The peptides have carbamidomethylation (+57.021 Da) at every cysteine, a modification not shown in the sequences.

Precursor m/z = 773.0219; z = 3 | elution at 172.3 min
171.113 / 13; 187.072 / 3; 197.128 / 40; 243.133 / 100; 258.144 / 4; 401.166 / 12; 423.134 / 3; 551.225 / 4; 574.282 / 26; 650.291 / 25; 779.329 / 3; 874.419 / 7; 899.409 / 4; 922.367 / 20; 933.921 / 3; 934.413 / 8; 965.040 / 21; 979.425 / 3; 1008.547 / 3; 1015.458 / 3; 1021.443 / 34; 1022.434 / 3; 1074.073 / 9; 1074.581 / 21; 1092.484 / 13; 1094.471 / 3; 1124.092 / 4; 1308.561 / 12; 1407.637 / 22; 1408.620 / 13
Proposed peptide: ADVDYDKDVATDVKFDCVEL
Match probability: 0.90
Mods: only the fixed ones | Monoisotopic mass: 2316.0468 Da | Error: -1.2 ppm | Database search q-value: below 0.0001 | Protein match: Enoyl-[acyl-carrier-protein] reductase [NADH] (fabV, Q88E33) | Protein positions: 384-403 | Precursor neutral mass: 2316.044 Da | Stretches of unproven order: A1-D2, V3-D4, Y5-D8, T11-D12, K14-D16, V18-L20
Assignments: 171.113 [internal VA]; 187.072 [b2]; 243.133 [y2-18]; 258.144 [a3]; 401.166 [b4]; 423.134 [internal FDC]; 551.225 [internal KFDC]; 899.409 [b16^2+]; 922.367 [b8]; 979.425 [b17^2+]; 1021.443 [b9]; 1092.484 [b10]; 1308.561 [b12]; 1407.637 [b13]

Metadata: Species: Pseudomonas putida KT2440. Sample details: strain: PaW85 (KT2440 isogenic); material: whole cells; genotype: rluA deletion; medium: M9 glucose + casamino acids; time: mid-log phase. The enzyme used for digestion was trypsin. Data acquired on LTQ Orbitrap XL.